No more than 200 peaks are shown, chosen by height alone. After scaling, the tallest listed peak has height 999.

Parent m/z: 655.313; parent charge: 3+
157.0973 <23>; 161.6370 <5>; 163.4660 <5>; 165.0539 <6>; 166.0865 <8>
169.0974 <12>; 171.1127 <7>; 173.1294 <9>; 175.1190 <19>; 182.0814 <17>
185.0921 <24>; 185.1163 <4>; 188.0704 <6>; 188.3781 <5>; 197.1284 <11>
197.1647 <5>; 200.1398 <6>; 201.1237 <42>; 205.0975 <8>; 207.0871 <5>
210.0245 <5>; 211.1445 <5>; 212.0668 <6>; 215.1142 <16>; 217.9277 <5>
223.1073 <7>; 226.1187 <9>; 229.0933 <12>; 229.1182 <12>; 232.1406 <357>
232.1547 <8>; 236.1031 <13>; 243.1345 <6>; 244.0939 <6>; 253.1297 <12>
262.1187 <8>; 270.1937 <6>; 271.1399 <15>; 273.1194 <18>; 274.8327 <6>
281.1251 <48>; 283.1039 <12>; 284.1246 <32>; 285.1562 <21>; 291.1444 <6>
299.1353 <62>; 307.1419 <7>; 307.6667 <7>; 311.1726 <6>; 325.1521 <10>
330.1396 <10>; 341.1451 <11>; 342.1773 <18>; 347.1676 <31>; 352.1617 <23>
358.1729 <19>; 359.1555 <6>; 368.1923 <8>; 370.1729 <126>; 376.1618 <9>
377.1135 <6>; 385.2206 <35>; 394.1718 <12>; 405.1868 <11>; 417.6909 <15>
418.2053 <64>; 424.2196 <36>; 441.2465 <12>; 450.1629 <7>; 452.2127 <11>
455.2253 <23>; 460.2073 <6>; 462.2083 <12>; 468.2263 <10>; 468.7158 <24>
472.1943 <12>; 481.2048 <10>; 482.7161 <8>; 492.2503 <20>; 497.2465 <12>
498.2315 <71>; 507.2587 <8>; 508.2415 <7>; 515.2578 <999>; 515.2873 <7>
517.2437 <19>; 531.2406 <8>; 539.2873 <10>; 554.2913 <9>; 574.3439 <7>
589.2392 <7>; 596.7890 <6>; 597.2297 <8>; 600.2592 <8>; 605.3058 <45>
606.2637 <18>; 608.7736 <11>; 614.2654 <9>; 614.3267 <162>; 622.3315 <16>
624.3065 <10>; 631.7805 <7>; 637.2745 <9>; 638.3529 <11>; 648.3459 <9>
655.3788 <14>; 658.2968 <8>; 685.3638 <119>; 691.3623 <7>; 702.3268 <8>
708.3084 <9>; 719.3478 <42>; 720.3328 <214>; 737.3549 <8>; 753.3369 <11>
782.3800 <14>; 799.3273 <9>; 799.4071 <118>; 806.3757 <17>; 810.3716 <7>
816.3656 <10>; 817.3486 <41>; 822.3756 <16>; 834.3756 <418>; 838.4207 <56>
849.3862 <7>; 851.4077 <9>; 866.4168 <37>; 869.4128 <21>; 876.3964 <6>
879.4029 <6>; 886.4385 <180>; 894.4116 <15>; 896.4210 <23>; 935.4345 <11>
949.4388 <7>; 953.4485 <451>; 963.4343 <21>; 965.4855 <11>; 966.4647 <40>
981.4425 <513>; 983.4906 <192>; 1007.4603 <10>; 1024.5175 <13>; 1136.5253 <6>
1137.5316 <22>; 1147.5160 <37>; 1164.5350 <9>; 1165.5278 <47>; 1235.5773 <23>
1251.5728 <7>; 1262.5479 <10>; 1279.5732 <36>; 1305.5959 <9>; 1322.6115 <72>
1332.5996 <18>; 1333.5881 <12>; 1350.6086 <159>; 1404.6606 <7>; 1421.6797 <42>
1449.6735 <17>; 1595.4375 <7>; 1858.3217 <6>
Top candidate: DLRYGDNFPSNAVPADGR, high
Mods: none
Chemical formula: C84H126N26O29
Monoisotopic mass: 1962.9184 Da
Matched intensity: 83%
Backbone bonds with an ion: 15 of 17
Protein: Nematode Specific Peptide family (nsph-2, Q94401)
Location: 181-198
Identified fragments: 157.0973 is PS-CO internal; 169.0974 is PA internal; 171.1127 is AV internal; 175.1190 is y1+; 185.0921 is PS internal; 197.1284 is VP internal; 201.1237 is a2+; 215.1142 is y2-NH3+; 229.1182 is b2+; 232.1406 is y2+; 244.0939 is ADG internal; 262.1187 is NF internal; 270.1937 is LR internal; 273.1194 is SNA internal; 281.1251 is PSN-H2O internal; 284.1246 is PAD internal; 285.1562 is NAV internal; 299.1353 is PSN internal; 307.6667 is y6++; 330.1396 is y3-NH3+; 341.1451 is PADG internal; 347.1676 is y3+; 368.1923 is b3-NH3+; 370.1729 is PSNA internal; 385.2206 is b3+; 417.6909 is b7++; 418.2053 is y4+; 450.1629 is YGDN internal; 482.7161 is b8-NH3++; 492.2503 is y10++; 497.2465 is y5-H2O+; 498.2315 is y5-NH3+; 515.2578 is y5+; 531.2406 is b9-NH3++; 605.3058 is b5+; 614.3267 is y6+; 631.7805 is b11-NH3++; 685.3638 is y7+; 702.3268 is b6-H2O+; 720.3328 is b6+; 782.3800 is y8-NH3+; 799.4071 is y8+; 806.3757 is a7+; 816.3656 is b7-H2O+; 817.3486 is b7-NH3+; 834.3756 is b7+; 869.4128 is y9-NH3+; 886.4385 is y9+; 953.4485 is a8+; 963.4343 is b8-H2O+; 965.4855 is y10-H2O+; 966.4647 is y10-NH3+; 981.4425 is b8+; 983.4906 is y10+; 1137.5316 is a10+; 1147.5160 is b10-H2O+; 1165.5278 is b10+; 1251.5728 is a11+; 1262.5479 is b11-NH3+; 1279.5732 is b11+; 1322.6115 is a12+; 1332.5996 is b12-H2O+; 1350.6086 is b12+; 1421.6797 is a13+; 1449.6735 is b13+

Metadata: In terms of species, the sample is from Caenorhabditis elegans. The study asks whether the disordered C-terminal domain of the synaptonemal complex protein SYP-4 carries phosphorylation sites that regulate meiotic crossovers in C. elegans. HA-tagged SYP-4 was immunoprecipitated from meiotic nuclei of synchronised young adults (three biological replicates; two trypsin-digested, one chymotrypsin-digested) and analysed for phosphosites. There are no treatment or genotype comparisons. The sample: strain: syp-4::ha(ie29); gfp::cosa-1(meIs8); genotype: HA-tagged SYP-4, GFP-tagged COSA-1; material: meiotic nuclei from germline; time: young adult (48 hours after L1); medium: peptone-enriched nematode growth medium with E. coli OP50; treatment: bait: anti-HA antibody (SYP-4::HA); extract: anti-HA immunoprecipitation, in-gel digestion. The protease used was chymotrypsin.